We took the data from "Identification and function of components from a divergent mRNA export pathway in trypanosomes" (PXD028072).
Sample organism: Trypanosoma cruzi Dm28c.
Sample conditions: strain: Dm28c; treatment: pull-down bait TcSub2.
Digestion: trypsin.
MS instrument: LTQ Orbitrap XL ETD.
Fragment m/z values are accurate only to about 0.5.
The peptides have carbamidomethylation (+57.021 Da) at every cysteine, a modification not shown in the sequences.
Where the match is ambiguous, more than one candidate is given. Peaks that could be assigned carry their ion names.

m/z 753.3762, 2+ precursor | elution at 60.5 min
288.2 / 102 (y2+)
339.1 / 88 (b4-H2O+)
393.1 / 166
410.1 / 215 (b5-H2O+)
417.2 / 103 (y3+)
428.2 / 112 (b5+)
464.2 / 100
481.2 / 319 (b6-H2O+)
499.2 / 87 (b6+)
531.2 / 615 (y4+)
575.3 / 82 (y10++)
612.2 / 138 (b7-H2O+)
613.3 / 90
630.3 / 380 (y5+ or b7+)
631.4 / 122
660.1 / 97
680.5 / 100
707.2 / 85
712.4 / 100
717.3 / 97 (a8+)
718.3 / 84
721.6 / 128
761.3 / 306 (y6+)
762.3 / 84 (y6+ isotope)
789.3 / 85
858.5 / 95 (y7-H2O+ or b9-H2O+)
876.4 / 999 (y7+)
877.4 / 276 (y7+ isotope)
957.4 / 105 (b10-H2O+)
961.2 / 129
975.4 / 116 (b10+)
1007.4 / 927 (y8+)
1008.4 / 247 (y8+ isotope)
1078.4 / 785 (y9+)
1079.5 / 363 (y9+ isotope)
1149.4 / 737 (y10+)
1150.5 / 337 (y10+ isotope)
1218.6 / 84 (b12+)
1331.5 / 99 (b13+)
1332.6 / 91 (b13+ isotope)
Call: SVGLAAMDMVNEIR - 99%
Calculated mass: 1504.7378 Da
Explained intensity: 86%
Organism: Trypanosoma cruzi
Observed mass: 1504.738 Da